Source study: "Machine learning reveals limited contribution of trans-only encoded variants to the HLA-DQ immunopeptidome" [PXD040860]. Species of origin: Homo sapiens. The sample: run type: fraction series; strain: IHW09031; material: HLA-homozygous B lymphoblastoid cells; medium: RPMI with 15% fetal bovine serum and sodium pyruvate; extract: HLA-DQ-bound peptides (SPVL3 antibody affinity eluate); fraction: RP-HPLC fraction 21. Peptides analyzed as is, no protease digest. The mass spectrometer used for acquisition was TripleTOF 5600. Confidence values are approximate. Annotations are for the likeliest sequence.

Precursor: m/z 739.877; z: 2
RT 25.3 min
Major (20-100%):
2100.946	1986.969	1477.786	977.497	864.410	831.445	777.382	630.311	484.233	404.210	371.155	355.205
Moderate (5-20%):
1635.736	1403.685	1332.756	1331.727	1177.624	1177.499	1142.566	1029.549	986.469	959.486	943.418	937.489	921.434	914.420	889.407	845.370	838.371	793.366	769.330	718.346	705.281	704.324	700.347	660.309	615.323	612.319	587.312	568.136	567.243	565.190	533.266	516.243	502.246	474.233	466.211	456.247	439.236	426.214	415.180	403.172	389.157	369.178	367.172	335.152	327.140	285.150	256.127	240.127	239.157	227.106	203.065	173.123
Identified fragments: 404.21 is y_3 +KEQ, 533.27 is y_4 +E, 630.31 is y_5 +P, 777.38 is y_6 +F, 864.41 is y_7 +S, 977.50 is y_8 +I, 1177.62 is y_10 +SI, 203.07 is b_2 +DS, 389.16 is b_4 +VS, 502.25 is b_5 +I, 615.32 is b_6 +I, 516.24 is y_4-NH3, 612.32 is y_5-H2O, 959.49 is y_8-H2O, 371.16 is b_4-H2O, 484.23 is b_5-H2O, 831.45 is b_8-H2O, 227.11 is int(PE)
Proposed sequence: DSVSIISFPEKEQ
How sure: confident, 99%
Modifications: none | Theoretical neutral mass: 1477.7300 Da | Intensity explained: 48% | Backbone bonds with an ion: 9 of 12 | Species: Homo sapiens | Measured neutral mass: 1477.739 Da